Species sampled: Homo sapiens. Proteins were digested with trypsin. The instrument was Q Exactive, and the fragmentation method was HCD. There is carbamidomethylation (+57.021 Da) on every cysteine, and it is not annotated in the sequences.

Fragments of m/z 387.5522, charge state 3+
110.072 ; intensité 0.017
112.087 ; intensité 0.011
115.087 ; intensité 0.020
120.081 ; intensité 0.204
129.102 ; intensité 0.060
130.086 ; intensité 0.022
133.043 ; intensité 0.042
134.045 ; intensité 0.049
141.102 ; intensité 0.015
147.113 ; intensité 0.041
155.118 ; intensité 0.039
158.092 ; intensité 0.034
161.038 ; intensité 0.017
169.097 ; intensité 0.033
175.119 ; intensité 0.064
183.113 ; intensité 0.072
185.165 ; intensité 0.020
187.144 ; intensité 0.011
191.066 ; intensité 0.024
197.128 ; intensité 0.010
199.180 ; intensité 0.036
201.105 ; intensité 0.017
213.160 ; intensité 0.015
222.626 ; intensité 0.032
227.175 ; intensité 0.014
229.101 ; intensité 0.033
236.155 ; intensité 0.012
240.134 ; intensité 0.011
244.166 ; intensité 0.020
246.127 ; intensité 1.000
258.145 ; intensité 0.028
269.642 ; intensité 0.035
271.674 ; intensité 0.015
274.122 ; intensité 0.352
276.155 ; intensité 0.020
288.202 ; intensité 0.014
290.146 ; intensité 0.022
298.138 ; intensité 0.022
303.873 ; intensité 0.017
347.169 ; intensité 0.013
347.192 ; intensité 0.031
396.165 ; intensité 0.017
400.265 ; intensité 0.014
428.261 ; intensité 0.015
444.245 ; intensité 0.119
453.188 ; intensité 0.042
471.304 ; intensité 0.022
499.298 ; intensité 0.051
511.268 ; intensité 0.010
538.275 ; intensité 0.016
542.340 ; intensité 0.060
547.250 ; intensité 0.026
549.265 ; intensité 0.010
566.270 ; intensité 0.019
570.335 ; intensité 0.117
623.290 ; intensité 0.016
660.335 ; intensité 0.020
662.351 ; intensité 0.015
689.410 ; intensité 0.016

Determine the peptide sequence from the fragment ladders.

Precursor m/z 387.5522, charge 3+, neutral mass 1159.635 Da.

y ions in order from the C-terminus, measured from water plus a proton (19.018):
y1 147.113: +128.095 = K
y2 276.155: +129.042 = E
y3 347.192: +71.037 = A
y4 444.245: +97.053 = P
y6 662.351: +218.106 = a mass that would fit A + F
Remaining mass between the last y ion and MH+: 498.29 = residues not identified by this step

b ladder, read from the N-terminal end, beginning with a proton (1.007):
b? 428.261: +427.254 = residues not identified by this step
b? 499.298: +71.037 = A
b? 570.335: +71.037 = A

Between the cleavages of b 570.335 and y 444.245, by the precursor mass: 147.07 = F

So far the sequence reads [427.254]AAFPAEK, with masses in place of the unread parts.

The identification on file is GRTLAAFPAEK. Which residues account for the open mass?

427.254: GRTL, 427.254 by calculation
Peptide mass: 1159.635 Da (calculated).

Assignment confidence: almost certain, 99%
Peaks accounted for:
112.087 → imm(R-17)
120.081 → imm(F)
129.102 → y1-18
130.086 → y1-17
147.113 → y1
158.092 → b3^2
222.626 → y4^2
258.145 → y2-18
276.155 → y2
298.138 → internal-PAE
347.192 → y3
400.265 → a4
428.261 → b4
444.245 → y4
471.304 → a5
499.298 → b5
542.340 → a6
570.335 → b6
662.351 → y6